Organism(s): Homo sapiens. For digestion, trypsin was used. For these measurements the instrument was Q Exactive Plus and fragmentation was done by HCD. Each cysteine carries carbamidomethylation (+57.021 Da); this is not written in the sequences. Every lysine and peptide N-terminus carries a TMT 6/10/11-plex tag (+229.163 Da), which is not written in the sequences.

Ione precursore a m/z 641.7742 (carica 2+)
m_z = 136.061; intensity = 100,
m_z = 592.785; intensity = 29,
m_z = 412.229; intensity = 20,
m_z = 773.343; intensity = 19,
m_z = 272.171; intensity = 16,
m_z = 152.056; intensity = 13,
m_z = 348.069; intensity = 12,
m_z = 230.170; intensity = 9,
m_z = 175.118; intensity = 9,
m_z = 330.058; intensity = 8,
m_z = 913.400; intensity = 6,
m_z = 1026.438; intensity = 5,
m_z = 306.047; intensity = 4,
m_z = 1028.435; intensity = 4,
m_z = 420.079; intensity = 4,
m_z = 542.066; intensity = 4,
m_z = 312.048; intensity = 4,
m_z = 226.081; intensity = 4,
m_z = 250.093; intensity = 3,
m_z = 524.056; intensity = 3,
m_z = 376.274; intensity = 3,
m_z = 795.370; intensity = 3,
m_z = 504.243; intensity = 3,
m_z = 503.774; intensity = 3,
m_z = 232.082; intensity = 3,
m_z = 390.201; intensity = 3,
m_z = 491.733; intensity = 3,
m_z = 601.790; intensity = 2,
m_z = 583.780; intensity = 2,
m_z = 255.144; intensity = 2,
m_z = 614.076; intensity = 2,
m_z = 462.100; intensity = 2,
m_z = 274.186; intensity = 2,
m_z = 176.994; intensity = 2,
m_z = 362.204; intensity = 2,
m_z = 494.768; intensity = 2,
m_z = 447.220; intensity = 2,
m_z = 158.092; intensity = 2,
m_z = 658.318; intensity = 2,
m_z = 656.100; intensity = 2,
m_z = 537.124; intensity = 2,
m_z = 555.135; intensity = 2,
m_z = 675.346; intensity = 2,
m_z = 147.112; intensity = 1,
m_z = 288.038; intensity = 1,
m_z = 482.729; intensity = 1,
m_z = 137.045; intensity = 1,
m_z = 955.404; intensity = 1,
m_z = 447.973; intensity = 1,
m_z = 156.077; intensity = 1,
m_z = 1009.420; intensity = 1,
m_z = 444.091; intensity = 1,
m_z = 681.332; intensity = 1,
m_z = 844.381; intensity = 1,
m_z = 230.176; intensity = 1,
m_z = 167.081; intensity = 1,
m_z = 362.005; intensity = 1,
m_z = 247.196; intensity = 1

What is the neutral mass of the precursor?
By the relation M = (m/z − 1.00728) × 2, M is 1281.534 Da.

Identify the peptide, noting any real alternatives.
CGGPGDAS[Phospho]PR (firm, 99%)

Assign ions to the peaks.
158.092 is y1-NH3+, 175.118 is y1+, 230.170 is intact tag, 255.144 is y2-NH3+, 272.171 is y2+, 362.204 is a1+, 390.201 is b1+, 412.229 is y4-H3PO4+, 447.220 is b2+, 504.243 is b3+, 592.785 is prec-H3PO4++, 658.318 is b5+, 681.332 is y7-H3PO4+, 773.343 is b6+, 795.370 is y9-H3PO4+, 844.381 is b7+, 913.400 is b8-H3PO4+

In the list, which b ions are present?
b1, b2, b3, b5, b6 and b7.

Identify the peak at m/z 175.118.
The identity of the m/z 175.118 peak is y1+: the last residue (R), charge 1+.

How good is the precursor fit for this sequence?
Compared with the calculated m/z (641.7761), the error amounts to -2.9 ppm.

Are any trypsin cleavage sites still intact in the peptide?
No missed cleavages.